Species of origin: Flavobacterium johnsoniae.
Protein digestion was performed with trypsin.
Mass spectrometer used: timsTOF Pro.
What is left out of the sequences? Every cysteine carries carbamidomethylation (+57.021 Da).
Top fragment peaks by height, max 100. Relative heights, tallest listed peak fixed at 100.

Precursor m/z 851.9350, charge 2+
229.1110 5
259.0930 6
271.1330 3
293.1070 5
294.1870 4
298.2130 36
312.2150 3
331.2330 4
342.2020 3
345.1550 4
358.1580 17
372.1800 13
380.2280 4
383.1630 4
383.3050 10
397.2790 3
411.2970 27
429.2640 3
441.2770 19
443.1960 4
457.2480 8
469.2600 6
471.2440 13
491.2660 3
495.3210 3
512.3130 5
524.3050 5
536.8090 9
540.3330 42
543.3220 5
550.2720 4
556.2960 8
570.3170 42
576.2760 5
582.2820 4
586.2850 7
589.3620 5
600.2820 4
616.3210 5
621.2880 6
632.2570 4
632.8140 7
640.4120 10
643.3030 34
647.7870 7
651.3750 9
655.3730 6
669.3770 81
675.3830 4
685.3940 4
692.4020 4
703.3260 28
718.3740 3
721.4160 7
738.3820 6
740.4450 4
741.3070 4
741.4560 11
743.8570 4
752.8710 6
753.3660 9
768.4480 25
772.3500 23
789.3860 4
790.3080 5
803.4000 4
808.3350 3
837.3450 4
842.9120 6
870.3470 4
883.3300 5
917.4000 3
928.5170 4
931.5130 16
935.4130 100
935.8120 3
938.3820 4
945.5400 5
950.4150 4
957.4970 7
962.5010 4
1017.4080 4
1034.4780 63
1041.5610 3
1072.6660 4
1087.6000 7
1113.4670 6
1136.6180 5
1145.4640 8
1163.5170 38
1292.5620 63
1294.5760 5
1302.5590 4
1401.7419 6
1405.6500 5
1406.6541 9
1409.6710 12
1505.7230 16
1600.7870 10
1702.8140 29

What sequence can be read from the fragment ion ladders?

The precursor ion at m/z 851.9350 carries charge 2+, so its neutral mass is 1701.855 Da.

Stepping through the y ions from the C-terminus, beginning from water plus a proton (19.018):
y2 294.1870: +275.1692 = a gap, perhaps F + K
y3 457.2480: +163.0610 = Y
y4 586.2850: +129.0370 = E
y5 643.3030: +57.0180 = G
y6 772.3500: +129.0470 = E
y7 935.4130: +163.0630 = Y
y8 1034.4780: +99.0650 = V
y9 1163.5170: +129.0390 = E
y10 1292.5620: +129.0450 = E
y11 1405.6500: +113.0880 = L/I
How far from the last y ion to MH+? 297.21 = a gap that this step does not resolve

Stepping through the b ions from the N-terminus, beginning from a proton (1.007):
b 298.2130: +297.2057 = a gap that this step does not resolve
b 411.2970: +113.0840 = L/I
b 540.3330: +129.0360 = E
b 669.3770: +129.0440 = E
b 768.4480: +99.0710 = V
b 931.5130: +163.0650 = Y
b 1409.6710: +478.1580 = a gap that this step does not resolve
How far from the last b ion to MH+ minus water? 275.18 = a gap, perhaps F + K

So far the sequence reads <297.2057>LEEVYEGEY<275.1692>, with masses in place of the unread parts. Any L could be I.

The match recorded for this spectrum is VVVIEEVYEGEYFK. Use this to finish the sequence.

VVV accounts for the 297.2057 gap (calc. 297.205).
FK accounts for the 275.1692 gap (calc. 275.163).
Its calculated mass is 1701.850 Da, and the precursor gives 1701.855.

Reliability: very high
Explained peaks: y2 +FK at 294.1870; y3 +Y at 457.2480; y4 +E at 586.2850; y5 +G at 643.3030; y6 +E at 772.3500; y7 +Y at 935.4130; y8 +V at 1034.4780; y9 +E at 1163.5170; y10 +E at 1292.5620; y11 +I at 1405.6500; y11++ at 703.3260; y12++ +V at 752.8710; b3 +VVV at 298.2130; b4 +I at 411.2970; b5 +E at 540.3330; b6 +E at 669.3770; b7 +V at 768.4480; b8 +Y at 931.5130; b12 at 1409.6710; y7-H2O at 917.4000; y12-H2O++ at 743.8570; b6-H2O at 651.3750; precursor-H2O++ at 842.9120; EE internal at 259.0930; VIE internal at 342.2020; EEV internal at 358.1580; VIEE internal at 471.2440; y12++ isotope at 753.3660